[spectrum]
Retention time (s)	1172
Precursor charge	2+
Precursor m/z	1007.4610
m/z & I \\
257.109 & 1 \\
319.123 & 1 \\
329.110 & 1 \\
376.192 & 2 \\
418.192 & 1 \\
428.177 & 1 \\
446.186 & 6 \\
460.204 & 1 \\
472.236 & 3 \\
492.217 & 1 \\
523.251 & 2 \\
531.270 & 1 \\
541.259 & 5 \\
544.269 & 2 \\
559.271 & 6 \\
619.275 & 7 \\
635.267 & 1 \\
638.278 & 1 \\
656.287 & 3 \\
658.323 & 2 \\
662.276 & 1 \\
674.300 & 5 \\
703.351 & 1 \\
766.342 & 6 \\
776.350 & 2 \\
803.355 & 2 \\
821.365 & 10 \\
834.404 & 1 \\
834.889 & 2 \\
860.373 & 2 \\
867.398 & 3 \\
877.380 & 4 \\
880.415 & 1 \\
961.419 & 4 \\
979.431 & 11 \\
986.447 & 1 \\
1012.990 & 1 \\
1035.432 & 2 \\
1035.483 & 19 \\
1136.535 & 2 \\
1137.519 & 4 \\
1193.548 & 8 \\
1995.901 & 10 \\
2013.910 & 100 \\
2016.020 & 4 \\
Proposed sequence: SDGSVLDFGTPATFQDNSR
Certainty: confident
PTMs: none
Formula: C85H128N24O33
Theoretical neutral mass: 2012.9076 Da
Explained intensity: 81%
From protein: Outer membrane autotransporter barrel domain protein (Amuc_0687, B2UPY9)
Observed mass: 2012.907 Da
Specificity: one end was not made by the enzyme
Residues the ladder does not order: S1-S4, P11-A12, Q15-D16, N17-R19
Annotation: 376.192 = y3 | 619.275 = y5 | 766.342 = y6 | 867.398 = y7 | 1035.483 = y9 | 1136.535 = y10 | 1193.548 = y11 | 834.404 = y15(2+) | 446.186 = b5 | 559.271 = b6 | 674.300 = b7 | 821.365 = b8 | 979.431 = b10 | 776.350 = y14-NH3(2+) | 329.110 = b4-H2O | 428.177 = b5-H2O | 541.259 = b6-H2O | 656.287 = b7-H2O | 803.355 = b8-H2O | 860.373 = b9-H2O | 961.419 = b10-H2O | 418.192 = a5 | 2013.910 = prec

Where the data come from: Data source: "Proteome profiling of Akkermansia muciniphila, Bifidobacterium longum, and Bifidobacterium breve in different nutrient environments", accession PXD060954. Sample organism: Akkermansia muciniphila ATCC BAA-835. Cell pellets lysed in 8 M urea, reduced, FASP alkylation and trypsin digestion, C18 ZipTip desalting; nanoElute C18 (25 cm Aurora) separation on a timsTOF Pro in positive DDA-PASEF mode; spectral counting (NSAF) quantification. The sample: strain: ATCC BAA-835; treatment: monoculture; medium: BHI base medium; material: cell pellet; time: 24 h. The protease used was trypsin. Instrument of acquisition: timsTOF Pro.